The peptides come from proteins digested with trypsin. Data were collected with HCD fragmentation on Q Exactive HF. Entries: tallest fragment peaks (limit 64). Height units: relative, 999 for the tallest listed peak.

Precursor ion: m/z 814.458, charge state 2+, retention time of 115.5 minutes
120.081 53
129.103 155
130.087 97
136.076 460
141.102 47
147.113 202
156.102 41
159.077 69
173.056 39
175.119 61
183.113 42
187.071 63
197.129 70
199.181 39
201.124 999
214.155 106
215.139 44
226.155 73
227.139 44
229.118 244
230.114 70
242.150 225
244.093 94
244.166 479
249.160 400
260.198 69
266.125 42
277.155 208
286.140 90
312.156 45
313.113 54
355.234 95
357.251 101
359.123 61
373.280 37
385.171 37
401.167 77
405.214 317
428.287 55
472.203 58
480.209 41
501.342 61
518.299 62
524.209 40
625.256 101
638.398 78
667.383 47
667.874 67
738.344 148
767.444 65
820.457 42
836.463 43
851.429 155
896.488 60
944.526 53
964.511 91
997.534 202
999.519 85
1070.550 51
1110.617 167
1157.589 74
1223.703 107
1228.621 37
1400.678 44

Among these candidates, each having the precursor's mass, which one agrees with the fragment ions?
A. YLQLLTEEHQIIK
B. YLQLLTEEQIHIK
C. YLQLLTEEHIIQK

YLQLLTEEHQIIK, choice A. Matched b and y ions per candidate: 13 for A, 11 for B and 11 for C.

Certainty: very high, 99%
Annotated peaks: 147.113 (y_1 +K), 260.198 (y_2 +I), 373.280 (y_3 +I), 501.342 (y_4 +Q), 638.398 (y_5 +H), 767.444 (y_6 +E), 896.488 (y_7 +E), 997.534 (y_8 +T), 1110.617 (y_9 +L), 1223.703 (y_10 +L), 277.155 (b_2 +YL), 405.214 (b_3 +Q), 518.299 (b_4 +L), 129.103 (y_1-H2O), 130.087 (y_1-NH3), 667.383 (y_11-H2O++), 667.874 (y_11-NH3++), 249.160 (a_2), 355.234 (internal LQL), 524.209 (internal EEHQ), 136.076 (imm Y)